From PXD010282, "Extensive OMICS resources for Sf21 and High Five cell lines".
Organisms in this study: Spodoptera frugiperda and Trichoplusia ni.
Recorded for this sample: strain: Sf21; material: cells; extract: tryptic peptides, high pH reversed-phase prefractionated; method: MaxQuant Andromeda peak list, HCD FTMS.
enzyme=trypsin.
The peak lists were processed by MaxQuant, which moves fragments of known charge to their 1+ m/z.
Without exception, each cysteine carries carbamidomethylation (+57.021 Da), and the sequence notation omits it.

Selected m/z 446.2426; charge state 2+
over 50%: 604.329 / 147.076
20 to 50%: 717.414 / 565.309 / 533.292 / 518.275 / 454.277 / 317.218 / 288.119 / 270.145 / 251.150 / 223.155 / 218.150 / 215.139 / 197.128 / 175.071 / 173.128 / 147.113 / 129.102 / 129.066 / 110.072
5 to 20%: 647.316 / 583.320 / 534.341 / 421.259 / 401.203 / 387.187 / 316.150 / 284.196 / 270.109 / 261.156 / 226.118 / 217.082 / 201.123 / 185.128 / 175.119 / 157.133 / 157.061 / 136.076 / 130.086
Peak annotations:
y1: 147.113
y2: 218.150
y3: 317.218
y5: 533.292
y6: 604.329
y7: 717.414
b2: 175.071
y1-H2O: 129.102
y1-NH3: 130.086
y2-NH3: 201.123
b2-H2O: 157.061
b3-H2O: 270.145
a2: 147.076
internal LA-CO: 157.133
internal LA: 185.128
internal SE: 217.082
internal ASE-H2O: 270.109
internal ASE: 288.119
internal SEV: 316.150
internal ASEV: 387.187
internal LASE: 401.203
Ranking:
  SSLASEVAK - 0.99
PTMs: none; Monoisotopic mass: 890.4709 Da; Share of listed intensity explained: 59%; Bond coverage: 6 of 8; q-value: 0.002; Source protein: Probable elongation factor 1-delta isoform X1 (LOC118279562, A0A2H1WYK3); Residues: 39-47; Protein's organism: Spodoptera frugiperda; Precursor neutral mass: 890.471 Da; Order taken from the database: S5-E6